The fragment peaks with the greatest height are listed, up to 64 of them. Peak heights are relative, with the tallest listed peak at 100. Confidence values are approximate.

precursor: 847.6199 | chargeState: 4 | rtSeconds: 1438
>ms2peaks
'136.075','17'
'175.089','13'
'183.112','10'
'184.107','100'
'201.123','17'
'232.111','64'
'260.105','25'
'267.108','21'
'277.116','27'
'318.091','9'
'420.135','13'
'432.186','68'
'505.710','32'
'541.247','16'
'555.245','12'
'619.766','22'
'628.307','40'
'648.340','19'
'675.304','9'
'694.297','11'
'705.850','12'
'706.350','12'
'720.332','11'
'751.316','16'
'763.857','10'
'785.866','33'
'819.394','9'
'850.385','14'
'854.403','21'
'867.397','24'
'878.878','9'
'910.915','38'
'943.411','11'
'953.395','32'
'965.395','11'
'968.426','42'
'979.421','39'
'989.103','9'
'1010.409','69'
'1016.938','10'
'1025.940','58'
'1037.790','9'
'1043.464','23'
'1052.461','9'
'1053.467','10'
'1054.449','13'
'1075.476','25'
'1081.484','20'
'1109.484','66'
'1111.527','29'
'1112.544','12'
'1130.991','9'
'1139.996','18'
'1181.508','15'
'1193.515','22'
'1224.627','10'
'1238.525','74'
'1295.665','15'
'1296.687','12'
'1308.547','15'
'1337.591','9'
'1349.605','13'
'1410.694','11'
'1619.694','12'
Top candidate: [+57.0215]-AMC[+57.0215]VRYDGVEVDDSYC[+57.0215]DALTRPEPVHEF
Confidence in the match: possible, 50%
Could also be: AM[+57.0215]C[+57.0215]VRYDGVEVDDSYC[+57.0215]DALTRPEPVHEF (unlikely, 20%); none of these (unlikely, 30%)
Measured neutral mass: 3386.450 Da
Peak annotations (first sequence): y3 at 432.186 | y5 at 628.307 | y7 at 854.403 | y10 at 1224.627 | y11 at 1295.665 | y11 2+ at 648.340 | y12 at 1410.694 | y12 2+ at 705.850 | y13 2+ at 785.866 | y14 2+ at 867.397 | y15 2+ at 910.915 | y16 2+ at 968.426 | y17 2+ at 1025.940 | y18 2+ at 1075.476 | y19 2+ at 1139.996 | y26 3+ at 1043.464 | b2 at 260.105 | b3 at 420.135 | b5 at 675.304 | b7 at 953.395 | b8 at 1010.409 | b8 2+ at 505.710 | b9 at 1109.484 | b9 2+ at 555.245 | b10 at 1238.525 | b10 2+ at 619.766 | b11 at 1337.591 | y2-H2O at 277.116 | y17-H2O 2+ at 1016.938 | y19-H2O 2+ at 1130.991 | a2 at 232.111 | a9 at 1081.484 | internal HE at 267.108 | internal DDS at 318.091 | immonium Y at 136.075 | y12 2+ isotope at 706.350

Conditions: Source organism: Mus musculus. Sample details: strain: HEK293T (expression host); material: purified recombinant ADAMTSL2-Myc-6xHis protein. The peptides come from proteins digested with chymotrypsin. The instrument in this experiment was Q Exactive; ions were fragmented by HCD.